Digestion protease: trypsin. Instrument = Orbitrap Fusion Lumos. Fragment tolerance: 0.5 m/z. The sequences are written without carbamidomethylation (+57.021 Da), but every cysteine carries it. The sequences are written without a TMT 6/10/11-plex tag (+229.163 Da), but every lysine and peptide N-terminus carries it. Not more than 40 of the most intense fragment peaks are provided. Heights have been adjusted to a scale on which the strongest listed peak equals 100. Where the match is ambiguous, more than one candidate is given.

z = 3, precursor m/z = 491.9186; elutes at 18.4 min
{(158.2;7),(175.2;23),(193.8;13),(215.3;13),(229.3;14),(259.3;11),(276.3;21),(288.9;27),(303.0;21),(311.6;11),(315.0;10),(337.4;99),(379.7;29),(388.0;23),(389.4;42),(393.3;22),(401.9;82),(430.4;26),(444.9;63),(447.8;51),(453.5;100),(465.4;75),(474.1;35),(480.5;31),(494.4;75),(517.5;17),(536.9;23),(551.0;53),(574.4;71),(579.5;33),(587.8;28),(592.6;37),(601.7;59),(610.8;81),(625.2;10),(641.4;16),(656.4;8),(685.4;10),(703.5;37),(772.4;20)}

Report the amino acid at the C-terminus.
R = arginine.

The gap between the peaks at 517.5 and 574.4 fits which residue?
Observed 56.9, residue mass 57.0, matched to glycine (G).

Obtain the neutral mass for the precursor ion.
Mass (neutral) 1472.734 Da, computed as (m/z − 1.00728) × 3.

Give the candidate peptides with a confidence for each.
RAFS[Phospho]EGQITR (almost certain)

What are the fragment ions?
y1+ +R: 175.2
y2+ +T: 276.3
y3+ +I: 389.4
y4+ +Q: 517.5
y5+ +G: 574.4
y6+ +E: 703.5
b1++ +R: 193.8
b2++ +A: 229.3
b3++ +F: 303.0
y1-NH3+: 158.2
y7-H3PO4+: 772.4
b4-H3PO4++: 337.4
b5-H3PO4++: 401.9
b6-H3PO4++: 430.4
b7-H3PO4++: 494.4
b8-H3PO4++: 551.0
b9-H3PO4++: 601.7
b9-H2O++: 641.4
y4++ or y2-NH3+: 259.3

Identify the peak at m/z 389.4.
The peak at m/z 389.4 is y3+: the last 3 residues (ITR), charge 1+.

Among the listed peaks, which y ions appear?
y1, y2, y3, y4, y5 and y6.

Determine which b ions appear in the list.
b1, b2 and b3.

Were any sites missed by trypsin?
1: after R1.